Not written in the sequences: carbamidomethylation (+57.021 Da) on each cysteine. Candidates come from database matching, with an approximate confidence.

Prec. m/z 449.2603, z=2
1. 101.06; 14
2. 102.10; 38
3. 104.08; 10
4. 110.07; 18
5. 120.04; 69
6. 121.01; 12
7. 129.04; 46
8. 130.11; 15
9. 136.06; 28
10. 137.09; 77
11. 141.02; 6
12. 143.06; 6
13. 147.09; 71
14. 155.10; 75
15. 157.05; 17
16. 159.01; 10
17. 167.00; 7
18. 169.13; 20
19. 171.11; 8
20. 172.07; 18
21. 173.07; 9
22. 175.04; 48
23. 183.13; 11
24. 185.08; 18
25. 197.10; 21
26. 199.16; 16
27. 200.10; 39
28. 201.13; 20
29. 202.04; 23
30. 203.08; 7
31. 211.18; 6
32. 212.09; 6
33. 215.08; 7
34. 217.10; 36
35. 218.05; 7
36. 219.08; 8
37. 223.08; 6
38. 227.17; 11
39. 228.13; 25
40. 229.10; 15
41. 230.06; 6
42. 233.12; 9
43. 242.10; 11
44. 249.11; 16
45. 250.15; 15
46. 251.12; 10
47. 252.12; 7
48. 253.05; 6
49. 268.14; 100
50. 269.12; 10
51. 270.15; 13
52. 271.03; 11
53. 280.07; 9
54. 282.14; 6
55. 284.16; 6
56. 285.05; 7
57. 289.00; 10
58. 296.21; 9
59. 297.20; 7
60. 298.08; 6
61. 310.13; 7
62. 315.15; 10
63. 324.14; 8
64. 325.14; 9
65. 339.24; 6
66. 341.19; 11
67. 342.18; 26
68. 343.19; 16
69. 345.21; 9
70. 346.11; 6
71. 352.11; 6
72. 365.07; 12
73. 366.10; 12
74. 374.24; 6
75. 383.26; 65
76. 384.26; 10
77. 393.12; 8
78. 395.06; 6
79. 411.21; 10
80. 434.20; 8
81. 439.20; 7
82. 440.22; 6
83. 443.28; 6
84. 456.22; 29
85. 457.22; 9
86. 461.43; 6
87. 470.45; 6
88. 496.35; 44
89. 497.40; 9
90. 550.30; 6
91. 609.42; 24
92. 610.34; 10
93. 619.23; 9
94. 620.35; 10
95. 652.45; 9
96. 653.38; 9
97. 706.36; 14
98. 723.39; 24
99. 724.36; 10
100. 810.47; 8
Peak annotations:
137.09  y1-H2O
147.09  a2
155.10  y1
157.05  b2-H2O
175.04  b2
268.14  y2
289.00  b3
383.26  y3
384.26  y3 isotope
496.35  y4
497.40  y4 isotope
609.42  y5
610.34  y5 isotope
706.36  y6-NH3
723.39  y6
724.36  y6 isotope
810.47  y7
Leading candidate: SSNLLDLK(+8)
How sure: secure
Mods: a heavy SILAC label on K8
Theoretical neutral mass: 896.5058 Da
Bond coverage: 7 of 7
Protein: Histone-arginine methyltransferase CARM1 (CARM1, Q86X55)
Taxon: Homo sapiens
Neutral mass: 896.506 Da
Residues whose order the peaks leave open: none

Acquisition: Organism of origin: Homo sapiens. Acquired on Orbitrap Fusion. The fragment scans are low resolution (about ±0.5 m/z).